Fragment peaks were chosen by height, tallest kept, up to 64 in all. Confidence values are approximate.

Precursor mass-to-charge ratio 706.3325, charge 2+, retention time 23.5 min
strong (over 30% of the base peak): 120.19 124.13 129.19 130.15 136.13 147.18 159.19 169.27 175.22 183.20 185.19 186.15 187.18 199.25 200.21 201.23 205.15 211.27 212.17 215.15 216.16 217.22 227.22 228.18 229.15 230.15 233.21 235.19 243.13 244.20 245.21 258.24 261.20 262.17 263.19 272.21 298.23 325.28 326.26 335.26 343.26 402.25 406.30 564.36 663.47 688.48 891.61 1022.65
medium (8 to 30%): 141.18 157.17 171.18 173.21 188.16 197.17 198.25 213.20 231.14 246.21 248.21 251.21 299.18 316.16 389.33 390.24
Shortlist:
* GM(ox)GGAMDLVSAASTK | 99%
Explained intensity: 20%
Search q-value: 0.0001
Source protein: Succinyl-CoA:3-ketoacid-coenzyme A transferase (409157, A0A7M7TEV9)
Taxon: Apis mellifera
Interpreted peaks: [(147.18, "y(1)+ +K"), (248.21, "y(2)+ +T"), (335.26, "y(3)+ +S"), (406.30, "y(4)+ +A"), (564.36, "y(6)+ +SA"), (663.47, "y(7)+ +V"), (891.61, "y(9)+ +DL"), (1022.65, "y(10)+ +M"), (205.15, "b(2)+ +GM(ox)"), (262.17, "b(3)+ +G"), (390.24, "b(5)+ +GA"), (129.19, "y(1)-H2O+")]

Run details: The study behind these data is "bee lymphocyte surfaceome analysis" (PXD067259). Biological source: Apis mellifera. Hemolymph hemocytes pelleted, washed with EDTA-DPBS or EDTA-ABC, cell-surface shaving with trypsin 1 h at 37°C, supernatant further digested 16 h, Omix tip cleanup; nano LC (uPAC column) on Orbitrap Exploris 240, 60 min DDA shotgun. Sample conditions: material: hemocytes; extract: cell-surface tryptic shaving peptides. enzyme=trypsin. Mass spectrometer Orbitrap Exploris 240, fragmentation HCD. Expect fragment mass errors of up to 0.5 m/z.